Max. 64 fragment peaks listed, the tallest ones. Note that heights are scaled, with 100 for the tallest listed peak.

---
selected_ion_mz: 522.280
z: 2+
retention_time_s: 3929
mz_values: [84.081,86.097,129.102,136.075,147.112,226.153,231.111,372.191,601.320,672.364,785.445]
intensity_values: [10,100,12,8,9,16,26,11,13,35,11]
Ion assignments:
y1 +K: 147.112
y5: 601.320
y6 +A: 672.364
y7 +L: 785.445
b3 +[-17.0265]-QFL: 372.191
y1-18: 129.102
a2: 231.111
internal PK: 226.153
immonium K-17: 84.081
immonium L/I: 86.097
Peptide call: [-17.0265]-QFLADNPKK
Confidence: 99%
Mods: cyclisation to pyroglutamate on the N-terminus | Chemical formula: C48H74N12O14 | Theoretical neutral mass: 1042.5447 Da | Matched intensity: 97% | Backbone bonds with an ion: 4 of 8 | Source protein: Homocysteine S-methyltransferase 2 (SAM4, Q08985) | Position in protein: 8-16 | Measured neutral mass: 1042.545 Da

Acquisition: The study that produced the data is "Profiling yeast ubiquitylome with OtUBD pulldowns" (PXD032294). Material from Saccharomyces cerevisiae was analysed. Recorded for this sample: material: whole cell lysate, affinity pulldown eluate; medium: YPD; time: mid-exponential phase. Peptides were generated by digestion with trypsin. Which instrument? Q Exactive.